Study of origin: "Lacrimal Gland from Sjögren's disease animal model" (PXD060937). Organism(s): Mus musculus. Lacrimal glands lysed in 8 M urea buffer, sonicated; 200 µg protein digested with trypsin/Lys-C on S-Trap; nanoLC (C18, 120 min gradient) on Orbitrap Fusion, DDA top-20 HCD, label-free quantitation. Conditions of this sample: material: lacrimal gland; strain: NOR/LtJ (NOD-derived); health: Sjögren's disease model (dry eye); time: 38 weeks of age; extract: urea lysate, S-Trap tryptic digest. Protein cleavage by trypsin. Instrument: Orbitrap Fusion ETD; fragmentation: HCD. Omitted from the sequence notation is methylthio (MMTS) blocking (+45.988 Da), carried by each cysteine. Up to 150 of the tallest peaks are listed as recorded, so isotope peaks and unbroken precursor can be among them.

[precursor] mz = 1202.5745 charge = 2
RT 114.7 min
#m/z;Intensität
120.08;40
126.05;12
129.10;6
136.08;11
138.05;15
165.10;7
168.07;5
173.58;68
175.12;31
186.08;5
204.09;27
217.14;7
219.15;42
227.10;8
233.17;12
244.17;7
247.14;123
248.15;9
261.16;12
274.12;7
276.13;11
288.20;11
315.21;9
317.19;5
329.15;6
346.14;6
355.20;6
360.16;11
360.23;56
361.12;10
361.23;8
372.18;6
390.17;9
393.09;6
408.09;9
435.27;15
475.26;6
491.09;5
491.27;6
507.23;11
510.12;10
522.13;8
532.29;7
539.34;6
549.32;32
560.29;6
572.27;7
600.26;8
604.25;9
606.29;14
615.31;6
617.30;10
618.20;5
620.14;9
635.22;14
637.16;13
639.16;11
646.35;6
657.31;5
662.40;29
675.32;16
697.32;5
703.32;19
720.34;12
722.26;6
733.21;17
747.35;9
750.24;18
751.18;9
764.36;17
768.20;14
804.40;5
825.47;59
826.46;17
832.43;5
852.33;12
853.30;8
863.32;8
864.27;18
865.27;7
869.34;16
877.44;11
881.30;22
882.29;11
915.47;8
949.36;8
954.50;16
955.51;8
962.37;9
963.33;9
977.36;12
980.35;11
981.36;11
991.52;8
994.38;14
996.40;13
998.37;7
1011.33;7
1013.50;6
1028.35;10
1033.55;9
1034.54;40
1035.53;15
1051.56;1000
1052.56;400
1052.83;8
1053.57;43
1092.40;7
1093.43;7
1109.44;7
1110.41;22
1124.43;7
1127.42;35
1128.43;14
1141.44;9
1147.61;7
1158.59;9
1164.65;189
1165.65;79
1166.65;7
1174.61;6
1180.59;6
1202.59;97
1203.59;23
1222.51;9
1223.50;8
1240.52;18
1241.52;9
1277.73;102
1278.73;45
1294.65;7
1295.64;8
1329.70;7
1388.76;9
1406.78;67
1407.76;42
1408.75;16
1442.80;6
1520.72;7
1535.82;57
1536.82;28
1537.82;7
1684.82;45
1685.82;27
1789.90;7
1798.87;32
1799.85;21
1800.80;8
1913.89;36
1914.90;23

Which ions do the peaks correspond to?
- y(1) +R, 175.12
- y(2) +I, 288.20
- y(3) +F, 435.27
- y(4) +N, 549.32
- y(5) +L, 662.40
- y(6) +Y, 825.47
- y(7) +E, 954.50
- y(8) +P, 1051.56
- y(9) +I, 1164.65
- y(10) +L, 1277.73
- y(11) +E, 1406.78
- y(12) +E, 1535.82
- y(13) +C, 1684.82
- y(14) +N, 1798.87
- y(15) +D, 1913.89
- b(2) +VF, 247.14
- b(3) +I, 360.23
- b(4) +M, 491.27
- b(5) +D, 606.29
- b(6) +N, 720.34
- b(7) +C, 869.34
- b(9) +EE, 1127.42
- y(4)-NH3, 532.29
- y(8)-H2O, 1033.55
- y(8)-NH3, 1034.54
- y(11)-H2O, 1388.76
- b(6)-NH3, 703.32
- b(8)-NH3, 981.36
- b(9)-NH3, 1110.41
- b(10)-H2O, 1222.51
- a(2), 219.15
- prec^2+, 1202.59
- int(PE), 227.10
- int(FI-CO), 233.17
- int(FI), 261.16
- int(IMD), 360.16
- int(PEY), 390.17
- int(NCE), 393.09
- int(CEE), 408.09
- int(FIMD), 507.23
- int(MDNC), 510.12
- int(NCEE), 522.13
- int(PEYLN), 617.30
- int(PEYLNF), 764.36
- immonium F, 120.08
- immonium Y, 136.08
- b(2) isotope, 248.15
- b(3) isotope, 361.23
- y(6) isotope, 826.46
- y(7) isotope, 955.51
- y(8)-NH3 isotope, 1035.53
- y(8) isotope, 1052.56
- y(8) 2nd isotope, 1053.57
- b(9) isotope, 1128.43
- y(9) isotope, 1165.65
- y(9) 2nd isotope, 1166.65
- y(10) isotope, 1278.73
- y(12) isotope, 1536.82
- y(12) 2nd isotope, 1537.82
- y(13) isotope, 1685.82
- y(15) isotope, 1914.90

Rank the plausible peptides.
VFIMDNCEELIPEYLNFIR
Match probability: 99%
Competing matches: none found

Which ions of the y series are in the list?
y1, y2, y3, y4, y5, y6, y7, y8, y9, y10, y11, y12, y13, y14 and y15.

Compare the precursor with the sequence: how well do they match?
Calculated m/z 1202.5729 implies an error of +1.3 ppm.

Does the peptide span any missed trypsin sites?
No.

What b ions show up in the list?
b2, b3, b4, b5, b6, b7 and b9.